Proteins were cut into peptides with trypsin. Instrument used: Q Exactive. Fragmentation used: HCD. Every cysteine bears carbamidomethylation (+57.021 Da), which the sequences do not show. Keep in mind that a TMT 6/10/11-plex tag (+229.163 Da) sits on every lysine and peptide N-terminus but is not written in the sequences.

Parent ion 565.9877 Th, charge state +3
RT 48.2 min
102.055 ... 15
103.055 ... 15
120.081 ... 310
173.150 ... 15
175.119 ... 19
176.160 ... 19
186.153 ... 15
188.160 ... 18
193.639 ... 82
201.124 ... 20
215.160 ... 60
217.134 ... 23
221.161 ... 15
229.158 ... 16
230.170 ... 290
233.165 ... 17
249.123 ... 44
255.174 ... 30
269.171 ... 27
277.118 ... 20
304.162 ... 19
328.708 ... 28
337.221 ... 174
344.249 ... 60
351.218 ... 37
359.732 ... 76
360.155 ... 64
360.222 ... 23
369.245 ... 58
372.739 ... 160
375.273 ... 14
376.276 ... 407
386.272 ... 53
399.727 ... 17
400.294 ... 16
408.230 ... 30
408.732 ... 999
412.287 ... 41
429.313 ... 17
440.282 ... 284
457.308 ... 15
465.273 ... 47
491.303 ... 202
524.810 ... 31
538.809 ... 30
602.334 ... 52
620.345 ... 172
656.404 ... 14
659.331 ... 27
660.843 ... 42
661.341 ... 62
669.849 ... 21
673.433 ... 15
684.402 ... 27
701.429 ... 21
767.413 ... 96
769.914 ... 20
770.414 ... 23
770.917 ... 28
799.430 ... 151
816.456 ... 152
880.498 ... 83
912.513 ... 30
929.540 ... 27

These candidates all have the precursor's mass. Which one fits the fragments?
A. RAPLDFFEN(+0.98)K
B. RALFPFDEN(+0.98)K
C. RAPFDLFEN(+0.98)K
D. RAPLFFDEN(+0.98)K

Choice C, RAPFDLFEN(+0.98)K.

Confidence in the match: 0.99
Explained peaks:
mz,ion
408.732,b5^2
376.276,y1
120.081,immonium F
230.170,intact tag
440.282,b2-17
491.303,y2
620.345,y3
816.456,b5
799.430,b5-17
767.413,y4
880.498,y5
193.639,b1^2
360.155,internal PFD
661.341,b9^2+i
386.272,b1
602.334,y3-18
465.273,b6^2
249.123,internal FE-28
660.843,b9^2
351.218,b4^2
538.809,b7^2
912.513,b6-17
929.540,b6
269.171,b3-17^2
684.402,b4-17
701.429,b4
277.118,internal FE
399.727,b5-18^2
429.313,a2
229.158,b2^2
102.055,immonium E
673.433,a4
457.308,b2